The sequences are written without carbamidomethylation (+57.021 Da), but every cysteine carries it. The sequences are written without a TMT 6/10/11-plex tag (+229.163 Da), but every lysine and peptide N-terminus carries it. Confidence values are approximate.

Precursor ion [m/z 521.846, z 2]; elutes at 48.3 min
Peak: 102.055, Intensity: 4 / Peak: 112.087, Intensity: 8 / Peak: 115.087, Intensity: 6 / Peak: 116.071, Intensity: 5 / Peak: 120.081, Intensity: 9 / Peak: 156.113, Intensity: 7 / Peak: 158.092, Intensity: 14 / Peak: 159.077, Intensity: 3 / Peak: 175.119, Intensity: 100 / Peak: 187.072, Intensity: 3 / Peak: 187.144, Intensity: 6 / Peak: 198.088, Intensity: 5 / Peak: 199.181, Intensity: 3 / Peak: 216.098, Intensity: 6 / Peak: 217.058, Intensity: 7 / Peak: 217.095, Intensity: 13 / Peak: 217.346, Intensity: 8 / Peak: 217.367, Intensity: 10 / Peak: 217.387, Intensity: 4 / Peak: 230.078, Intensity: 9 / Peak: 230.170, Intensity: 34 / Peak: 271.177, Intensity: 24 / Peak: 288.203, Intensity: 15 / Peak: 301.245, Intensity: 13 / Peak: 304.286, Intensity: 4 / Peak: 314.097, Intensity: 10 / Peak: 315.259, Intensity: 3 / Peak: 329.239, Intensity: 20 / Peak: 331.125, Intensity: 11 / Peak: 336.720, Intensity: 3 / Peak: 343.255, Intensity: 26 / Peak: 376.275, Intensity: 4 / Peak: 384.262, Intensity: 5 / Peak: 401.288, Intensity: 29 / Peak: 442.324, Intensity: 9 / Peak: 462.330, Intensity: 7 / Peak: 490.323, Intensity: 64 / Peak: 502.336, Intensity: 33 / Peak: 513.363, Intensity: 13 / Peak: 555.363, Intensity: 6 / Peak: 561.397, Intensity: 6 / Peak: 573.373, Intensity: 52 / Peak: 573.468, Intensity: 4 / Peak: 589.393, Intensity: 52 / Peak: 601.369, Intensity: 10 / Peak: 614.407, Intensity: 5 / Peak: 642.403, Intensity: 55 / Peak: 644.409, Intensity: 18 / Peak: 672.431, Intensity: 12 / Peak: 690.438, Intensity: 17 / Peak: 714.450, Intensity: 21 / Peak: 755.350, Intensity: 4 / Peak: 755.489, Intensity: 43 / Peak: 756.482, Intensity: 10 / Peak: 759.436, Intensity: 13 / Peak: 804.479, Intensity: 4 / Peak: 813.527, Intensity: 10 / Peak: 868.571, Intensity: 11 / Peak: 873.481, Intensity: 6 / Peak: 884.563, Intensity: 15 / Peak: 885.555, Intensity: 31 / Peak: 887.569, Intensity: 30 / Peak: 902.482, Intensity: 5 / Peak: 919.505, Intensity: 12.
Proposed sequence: VIAELIR
Confidence: about even
Also possible: VIAEILR (about even)
Observed mass: 1041.677 Da
Ion assignments (first sequence): 102.055 [immonium E], 112.087 [immonium R-NH3], 158.092 [y1-NH3], 175.119 [y1], 230.170 [intact tag], 271.177 [y2-NH3], 288.203 [y2], 301.245 [a1], 329.239 [b1], 384.262 [y3-NH3], 401.288 [y3], 442.324 [b2], 513.363 [b3], 601.369 [y5], 614.407 [a4], 642.403 [b4], 714.450 [y6], 755.489 [b5], 868.571 [b6]

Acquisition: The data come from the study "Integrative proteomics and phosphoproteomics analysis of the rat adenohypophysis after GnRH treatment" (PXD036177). Derived from Rattus norvegicus. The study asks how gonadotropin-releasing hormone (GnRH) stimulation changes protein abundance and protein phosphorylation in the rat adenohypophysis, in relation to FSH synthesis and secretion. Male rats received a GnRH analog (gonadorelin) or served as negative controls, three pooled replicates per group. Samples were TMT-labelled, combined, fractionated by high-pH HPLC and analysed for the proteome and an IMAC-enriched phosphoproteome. Experimental condition: material: adenohypophysis; multiplexed conditions: negative control and GnRH (gonadorelin) treated. Protein digestion was performed with trypsin. For these measurements the instrument was Q Exactive HF and fragmentation was done by HCD.